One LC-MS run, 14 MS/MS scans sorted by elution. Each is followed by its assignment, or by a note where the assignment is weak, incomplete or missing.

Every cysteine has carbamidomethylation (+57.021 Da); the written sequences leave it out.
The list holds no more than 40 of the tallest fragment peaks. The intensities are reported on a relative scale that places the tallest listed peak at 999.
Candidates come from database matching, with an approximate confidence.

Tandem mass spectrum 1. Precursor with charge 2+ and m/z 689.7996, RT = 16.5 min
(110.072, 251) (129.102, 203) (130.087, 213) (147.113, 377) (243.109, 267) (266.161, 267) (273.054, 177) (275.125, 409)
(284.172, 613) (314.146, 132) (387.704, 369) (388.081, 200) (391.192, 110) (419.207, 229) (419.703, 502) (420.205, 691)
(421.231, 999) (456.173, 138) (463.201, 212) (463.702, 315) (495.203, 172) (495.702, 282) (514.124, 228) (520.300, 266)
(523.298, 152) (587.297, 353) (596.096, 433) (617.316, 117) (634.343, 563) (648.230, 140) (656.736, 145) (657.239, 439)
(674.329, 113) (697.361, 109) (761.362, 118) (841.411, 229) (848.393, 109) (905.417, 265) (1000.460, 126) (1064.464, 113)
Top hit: EADGTGSSSPAPM[Oxidation]R
Match confidence: 0.90
Peak assignments: 419.207 (y3), 456.173 (b5-H2O), 523.298 (y5-CH4SO), 587.297 (y5), 674.329 (y6), 697.361 (y7-CH4SO), 761.362 (y7), 841.411 (y9-CH4SO), 848.393 (y8), 905.417 (y9)

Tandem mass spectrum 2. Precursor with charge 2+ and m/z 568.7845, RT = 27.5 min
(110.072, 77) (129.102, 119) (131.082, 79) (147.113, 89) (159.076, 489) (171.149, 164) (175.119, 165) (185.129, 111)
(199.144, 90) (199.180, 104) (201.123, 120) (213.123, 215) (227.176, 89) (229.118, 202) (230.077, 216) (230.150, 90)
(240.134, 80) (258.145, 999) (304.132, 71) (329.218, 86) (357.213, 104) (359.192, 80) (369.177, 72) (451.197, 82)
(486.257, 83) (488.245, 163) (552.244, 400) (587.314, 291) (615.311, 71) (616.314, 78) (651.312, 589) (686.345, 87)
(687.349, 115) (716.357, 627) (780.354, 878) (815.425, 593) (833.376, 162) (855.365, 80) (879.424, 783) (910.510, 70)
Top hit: TGVVEVTM[Oxidation]ER
Match confidence: 0.99
Peak assignments: 131.082 (a2), 159.076 (b2), 171.149 (int(VV-CO)), 175.119 (y1), 199.144 (int(VV)), 201.123 (int(VT)), 229.118 (int(VE)), 230.150 (a3), 240.134 (b3-H2O), 258.145 (b3), 329.218 (a4), 357.213 (b4), 451.197 (y3), 486.257 (b5), 488.245 (y4-CH4SO), 552.244 (y4), 587.314 (y5-CH4SO), 651.312 (y5), 716.357 (y6-CH4SO), 780.354 (y6), 815.425 (y7-CH4SO), 879.424 (y7)

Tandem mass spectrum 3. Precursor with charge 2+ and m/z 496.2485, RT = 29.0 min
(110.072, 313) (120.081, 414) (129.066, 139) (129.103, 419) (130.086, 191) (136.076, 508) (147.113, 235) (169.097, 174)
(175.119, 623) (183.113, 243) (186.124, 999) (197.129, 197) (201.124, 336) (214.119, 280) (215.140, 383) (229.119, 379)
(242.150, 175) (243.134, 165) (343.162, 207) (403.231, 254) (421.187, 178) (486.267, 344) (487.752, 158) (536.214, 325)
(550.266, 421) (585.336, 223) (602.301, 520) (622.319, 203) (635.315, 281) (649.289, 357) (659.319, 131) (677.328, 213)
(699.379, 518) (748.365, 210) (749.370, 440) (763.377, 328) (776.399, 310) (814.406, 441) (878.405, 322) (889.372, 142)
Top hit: LDNVM[Oxidation]LDR
Match confidence: 0.99
Peak assignments: 175.119 (y1), 201.124 (a2), 229.119 (b2), 343.162 (b3), 403.231 (y3), 486.267 (y4-CH4SO), 550.266 (y4), 585.336 (y5-CH4SO), 699.379 (y6-CH4SO), 763.377 (y6), 814.406 (y7-CH4SO), 878.405 (y7)

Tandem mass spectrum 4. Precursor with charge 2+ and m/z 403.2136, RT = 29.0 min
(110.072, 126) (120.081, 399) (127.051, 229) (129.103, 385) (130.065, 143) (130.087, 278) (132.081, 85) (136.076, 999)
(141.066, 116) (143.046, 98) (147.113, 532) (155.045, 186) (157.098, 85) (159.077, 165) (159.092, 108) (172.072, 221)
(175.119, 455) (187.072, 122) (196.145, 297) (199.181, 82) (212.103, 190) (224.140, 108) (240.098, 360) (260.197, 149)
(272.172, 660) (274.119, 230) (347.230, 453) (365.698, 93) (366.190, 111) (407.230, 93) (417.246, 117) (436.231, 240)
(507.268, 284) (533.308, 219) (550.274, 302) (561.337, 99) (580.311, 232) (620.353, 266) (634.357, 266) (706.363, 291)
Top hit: GNTWSLK
Match confidence: 0.99
Peak assignments: 129.103 (y1-H2O), 130.087 (y1-NH3), 147.113 (y1), 155.045 (b2-NH3), 159.092 (Imm-W), 172.072 (b2), 260.197 (y2), 347.230 (y3), 365.698 (y6-H2O 2+), 366.190 (y6-NH3 2+), 533.308 (y4), 634.357 (y5)

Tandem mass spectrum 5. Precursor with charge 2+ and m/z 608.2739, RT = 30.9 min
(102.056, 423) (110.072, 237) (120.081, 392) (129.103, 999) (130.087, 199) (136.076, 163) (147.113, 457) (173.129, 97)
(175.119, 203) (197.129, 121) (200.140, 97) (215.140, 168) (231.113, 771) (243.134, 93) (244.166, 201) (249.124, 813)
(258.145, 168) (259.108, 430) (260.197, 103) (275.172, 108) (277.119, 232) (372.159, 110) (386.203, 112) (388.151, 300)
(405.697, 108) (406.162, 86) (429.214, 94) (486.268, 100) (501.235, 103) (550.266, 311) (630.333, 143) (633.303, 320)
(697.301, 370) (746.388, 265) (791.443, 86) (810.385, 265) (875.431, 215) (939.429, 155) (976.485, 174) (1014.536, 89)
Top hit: EFELM[Oxidation]M[Oxidation]QQK
Match confidence: 0.99
Peak assignments: 102.056 (a1), 120.081 (Imm-F), 129.103 (y1-H2O), 130.087 (y1-NH3), 147.113 (y1), 215.140 (int(EL-CO)), 243.134 (int(EL)), 249.124 (a2), 258.145 (y2-NH3), 259.108 (b2-H2O), 275.172 (y2), 277.119 (b2), 386.203 (y3-NH3), 388.151 (b3-H2O), 405.697 (y6 2+), 406.162 (b3), 486.268 (y4-CH4SO), 501.235 (b4-H2O), 550.266 (y4), 633.303 (y5-CH4SO), 697.301 (y5), 746.388 (y6-CH4SO), 810.385 (y6), 875.431 (y7-CH4SO), 939.429 (y7)

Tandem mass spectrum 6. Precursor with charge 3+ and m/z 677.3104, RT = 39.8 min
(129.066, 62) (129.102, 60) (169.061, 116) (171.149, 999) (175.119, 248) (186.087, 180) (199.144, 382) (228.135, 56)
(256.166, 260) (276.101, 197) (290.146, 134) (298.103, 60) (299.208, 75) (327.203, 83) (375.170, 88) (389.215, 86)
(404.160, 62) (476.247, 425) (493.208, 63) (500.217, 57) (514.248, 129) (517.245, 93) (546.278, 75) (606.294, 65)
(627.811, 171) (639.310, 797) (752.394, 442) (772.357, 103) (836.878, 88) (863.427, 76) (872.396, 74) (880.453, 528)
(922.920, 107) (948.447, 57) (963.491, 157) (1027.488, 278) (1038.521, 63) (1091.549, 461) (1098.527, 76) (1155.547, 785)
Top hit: GQTAESLEEHNLDICADK
Match confidence: 0.90
Peak assignments: 129.102 (y1-H2O), 169.061 (b2-NH3), 186.087 (b2), 493.208 (y4), 606.294 (y5), 772.357 (y13 2+), 836.878 (y14 2+), 872.396 (y15 2+), 922.920 (y16 2+), 948.447 (y8)
Apparently also in the isolation window: VVGAM[Oxidation]QLYSVDR/2 at m/z 677.34, with 175.119 (y1), 199.144 (b2), 256.166 (b3), 290.146 (y2), 327.203 (b4), 389.215 (y3), 476.247 (y4), 639.310 (y5), 752.394 (y6), 880.453 (y7), 1027.488 (y8), 1098.527 (y9), 1155.547 (y10)

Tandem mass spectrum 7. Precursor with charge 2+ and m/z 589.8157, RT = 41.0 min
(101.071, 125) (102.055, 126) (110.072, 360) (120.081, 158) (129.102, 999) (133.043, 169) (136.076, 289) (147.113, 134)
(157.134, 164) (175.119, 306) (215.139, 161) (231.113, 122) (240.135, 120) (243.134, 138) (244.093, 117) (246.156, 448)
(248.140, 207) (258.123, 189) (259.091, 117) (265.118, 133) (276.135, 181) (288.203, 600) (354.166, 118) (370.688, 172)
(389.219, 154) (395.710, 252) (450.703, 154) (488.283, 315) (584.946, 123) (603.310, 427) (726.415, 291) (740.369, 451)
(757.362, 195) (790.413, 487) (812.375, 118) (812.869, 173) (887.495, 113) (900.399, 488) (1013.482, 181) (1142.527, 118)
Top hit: QFLPQSAM[Oxidation]LK
Match confidence: 0.90
Peak assignments: 101.071 (a1), 120.081 (Imm-F), 129.102 (y1-H2O), 147.113 (y1), 248.140 (a2), 258.123 (b2-H2O), 276.135 (b2), 389.219 (b3), 395.710 (y7 2+), 726.415 (y7-CH4SO), 790.413 (y7)
Apparently also in the isolation window: KQELEEICHDLEAR/3 at m/z 590.62, with 175.119 (y1), 246.156 (y2), 488.283 (y4), 603.310 (y5), 740.369 (y6), 900.399 (y7), 1013.482 (y8), 1142.527 (y9)

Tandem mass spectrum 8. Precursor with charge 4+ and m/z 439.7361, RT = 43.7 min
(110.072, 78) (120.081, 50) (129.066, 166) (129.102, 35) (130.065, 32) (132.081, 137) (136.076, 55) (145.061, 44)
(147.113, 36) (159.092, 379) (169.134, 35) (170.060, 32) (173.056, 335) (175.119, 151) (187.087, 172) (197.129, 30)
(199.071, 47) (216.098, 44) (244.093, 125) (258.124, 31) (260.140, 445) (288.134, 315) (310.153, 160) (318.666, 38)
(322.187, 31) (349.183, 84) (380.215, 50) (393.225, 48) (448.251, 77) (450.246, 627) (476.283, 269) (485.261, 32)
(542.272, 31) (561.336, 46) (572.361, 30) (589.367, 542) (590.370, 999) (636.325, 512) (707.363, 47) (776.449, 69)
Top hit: EGHLPEILSM[Oxidation]IHVHK
Match confidence: 0.35
Not ruled out: QSGKTTPEIIKDWPR [0.05]
More than one sequence is compatible with the scan.
Peak assignments under the best match: 110.072 (Imm-H), 129.102 (y1-H2O), 147.113 (y1)
Apparently also in the isolation window: DGAWGAFR/2 at m/z 440.21, with 173.056 (b2), 175.119 (y1), 244.093 (b3), 322.187 (y2), 393.225 (y3), 450.246 (y4), 636.325 (y5), 707.363 (y6)

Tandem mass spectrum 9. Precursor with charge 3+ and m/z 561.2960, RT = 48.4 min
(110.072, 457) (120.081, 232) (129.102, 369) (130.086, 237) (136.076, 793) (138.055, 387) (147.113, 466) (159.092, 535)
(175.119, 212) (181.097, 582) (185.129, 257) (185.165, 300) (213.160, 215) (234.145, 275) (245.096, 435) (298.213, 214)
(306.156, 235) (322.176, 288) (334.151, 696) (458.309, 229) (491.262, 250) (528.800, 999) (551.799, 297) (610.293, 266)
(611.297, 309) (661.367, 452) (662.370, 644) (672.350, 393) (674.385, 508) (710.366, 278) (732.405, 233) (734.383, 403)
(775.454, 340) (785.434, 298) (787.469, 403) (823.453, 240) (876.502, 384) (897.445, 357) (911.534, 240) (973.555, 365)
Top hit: AM[Oxidation]SRPILYSNWLSK
Match confidence: 0.90
Peak assignments: 129.102 (y1-H2O), 130.086 (y1-NH3), 136.076 (Imm-Y), 147.113 (y1), 159.092 (Imm-W), 234.145 (y2), 672.350 (b6), 732.405 (y12 2+), 734.383 (y6), 785.434 (b7), 897.445 (y7)

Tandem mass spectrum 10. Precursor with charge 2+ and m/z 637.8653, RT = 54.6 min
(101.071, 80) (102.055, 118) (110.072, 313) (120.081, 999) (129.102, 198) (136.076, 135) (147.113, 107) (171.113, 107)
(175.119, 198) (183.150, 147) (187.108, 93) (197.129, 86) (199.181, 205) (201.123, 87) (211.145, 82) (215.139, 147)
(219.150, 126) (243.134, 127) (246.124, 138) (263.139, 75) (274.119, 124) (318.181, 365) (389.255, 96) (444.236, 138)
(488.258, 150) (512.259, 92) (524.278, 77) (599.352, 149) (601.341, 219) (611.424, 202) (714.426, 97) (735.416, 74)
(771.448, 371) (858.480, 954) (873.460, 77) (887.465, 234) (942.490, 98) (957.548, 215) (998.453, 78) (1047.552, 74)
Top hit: LGFVSGLIQQGR
Match confidence: 0.99
Peak assignments: 101.071 (Imm-Q), 120.081 (Imm-F), 171.113 (b2), 175.119 (y1), 187.108 (int(VS)), 318.181 (b3), 488.258 (y4), 601.341 (y5), 714.426 (y6), 771.448 (y7), 858.480 (y8), 957.548 (y9)

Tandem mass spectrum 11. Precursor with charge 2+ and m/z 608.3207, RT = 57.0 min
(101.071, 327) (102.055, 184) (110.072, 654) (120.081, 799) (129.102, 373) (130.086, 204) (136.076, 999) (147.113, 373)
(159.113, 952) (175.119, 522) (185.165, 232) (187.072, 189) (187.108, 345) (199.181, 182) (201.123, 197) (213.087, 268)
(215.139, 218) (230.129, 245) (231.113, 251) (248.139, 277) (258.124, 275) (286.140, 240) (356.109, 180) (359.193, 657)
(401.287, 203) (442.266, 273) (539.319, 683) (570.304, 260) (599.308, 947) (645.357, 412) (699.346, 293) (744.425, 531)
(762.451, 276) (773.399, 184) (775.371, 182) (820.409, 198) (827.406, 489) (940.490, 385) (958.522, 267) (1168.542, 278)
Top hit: KETVMGQPTPK
Match confidence: 0.55
Not ruled out: QEDVVEDLLR [0.15]
More than one sequence is compatible with the scan.
Peak assignments under the best match: 101.071 (Imm-Q), 102.055 (Imm-E), 129.102 (y1-H2O), 130.086 (y1-NH3), 147.113 (y1), 359.193 (b3), 442.266 (y4), 599.308 (precursor-H2O 2+), 940.490 (y9-H2O), 958.522 (y9)

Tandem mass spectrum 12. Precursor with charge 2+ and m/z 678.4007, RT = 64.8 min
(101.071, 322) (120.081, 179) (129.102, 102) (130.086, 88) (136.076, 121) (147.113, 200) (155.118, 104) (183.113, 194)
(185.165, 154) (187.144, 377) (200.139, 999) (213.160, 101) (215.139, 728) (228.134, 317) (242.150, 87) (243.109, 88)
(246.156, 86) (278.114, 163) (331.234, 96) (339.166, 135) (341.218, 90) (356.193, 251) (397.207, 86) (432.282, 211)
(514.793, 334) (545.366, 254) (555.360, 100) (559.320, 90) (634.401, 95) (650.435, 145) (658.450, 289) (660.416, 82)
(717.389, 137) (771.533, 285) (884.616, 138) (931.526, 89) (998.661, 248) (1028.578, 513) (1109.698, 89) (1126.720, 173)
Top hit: TLIPGIELSVWK
Match confidence: 0.90
Peak assignments: 129.102 (y1-H2O), 130.086 (y1-NH3), 147.113 (y1), 187.144 (a2), 215.139 (b2), 397.207 (int(PGIE)), 514.793 (y9 2+), 931.526 (y8), 1028.578 (y9)
Apparently also in the isolation window: NLQNLLILTAIK/2 at m/z 677.43, with 228.134 (b2), 331.234 (y3), 356.193 (b3), 432.282 (y4), 545.366 (y5), 658.450 (y6), 771.533 (y7), 884.616 (y8), 998.661 (y9), 1126.720 (y10)

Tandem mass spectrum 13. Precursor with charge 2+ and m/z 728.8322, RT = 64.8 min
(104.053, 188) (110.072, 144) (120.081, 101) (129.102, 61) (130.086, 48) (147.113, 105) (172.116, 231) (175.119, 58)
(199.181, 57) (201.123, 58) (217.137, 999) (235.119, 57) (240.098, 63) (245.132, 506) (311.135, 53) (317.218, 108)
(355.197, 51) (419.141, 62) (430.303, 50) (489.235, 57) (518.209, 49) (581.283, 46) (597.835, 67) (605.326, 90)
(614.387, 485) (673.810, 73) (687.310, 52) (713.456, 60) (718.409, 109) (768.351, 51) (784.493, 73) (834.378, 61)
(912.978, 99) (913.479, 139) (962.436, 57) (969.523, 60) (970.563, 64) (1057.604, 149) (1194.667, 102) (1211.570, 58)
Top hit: FSLM[Oxidation]QFSDYFR
Match confidence: 0.90
Peak assignments: 104.053 (Imm-M), 120.081 (Imm-F), 175.119 (y1), 687.310 (y5), 834.378 (y6), 962.436 (y7)
Apparently also in the isolation window: MLISSEDVLHSWAVPSLGLK/3 at m/z 728.06, with 147.113 (y1), 245.132 (b2), 317.218 (y3), 430.303 (y4), 614.387 (y6), 713.456 (y7), 784.493 (y8), 1057.604 (y10), 1194.667 (y11)

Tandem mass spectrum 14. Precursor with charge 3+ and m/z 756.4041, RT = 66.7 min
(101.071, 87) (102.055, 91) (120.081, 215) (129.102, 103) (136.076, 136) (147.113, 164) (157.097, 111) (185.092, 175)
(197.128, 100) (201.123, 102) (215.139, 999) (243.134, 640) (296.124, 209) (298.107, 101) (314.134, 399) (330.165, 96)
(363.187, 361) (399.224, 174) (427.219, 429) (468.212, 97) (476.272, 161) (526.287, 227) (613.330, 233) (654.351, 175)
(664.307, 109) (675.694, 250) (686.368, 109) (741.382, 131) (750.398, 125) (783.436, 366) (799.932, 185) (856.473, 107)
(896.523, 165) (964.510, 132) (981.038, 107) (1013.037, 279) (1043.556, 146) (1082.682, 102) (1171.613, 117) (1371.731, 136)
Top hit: IEPSEIVQSLQM[Oxidation]LGLHISEK
Match confidence: 0.99
Peak assignments: 101.071 (Imm-Q), 102.055 (Imm-E), 129.102 (y1-H2O), 147.113 (y1), 157.097 (int(PS-CO)), 185.092 (int(PS)), 201.123 (int(SL)), 215.139 (a2), 243.134 (b2), 296.124 (int(EPS-H2O)), 314.134 (int(EPS)), 330.165 (int(SEI)), 363.187 (y3), 399.224 (a4), 427.219 (b4), 476.272 (y4), 526.287 (int(PSEIV)), 613.330 (y5), 675.694 (y18 3+), 686.368 (y12 2+), 750.398 (y13 2+), 783.436 (y7), 799.932 (y14 2+), 856.473 (y15 2+), 896.523 (y8), 964.510 (y17 2+), 981.038 (y18-CH4SO 2+), 1013.037 (y18 2+), 1043.556 (y9), 1171.613 (y10), 1371.731 (y12)

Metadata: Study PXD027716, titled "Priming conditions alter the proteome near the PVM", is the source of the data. The sample analysed here came from Mus musculus. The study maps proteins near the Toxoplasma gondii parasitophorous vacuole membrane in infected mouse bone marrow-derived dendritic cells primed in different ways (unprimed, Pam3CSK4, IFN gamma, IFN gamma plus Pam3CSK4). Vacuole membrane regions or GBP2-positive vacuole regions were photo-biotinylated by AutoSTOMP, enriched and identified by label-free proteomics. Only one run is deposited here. Sample conditions: strain: T. gondii ME49 expressing GFP and luciferase; material: bone marrow-derived dendritic cells; treatment: Toxoplasma gondii infection; time: 2 h post-infection. The digest was prepared with trypsin. Instrument and fragmentation method: Q Exactive HF, HCD.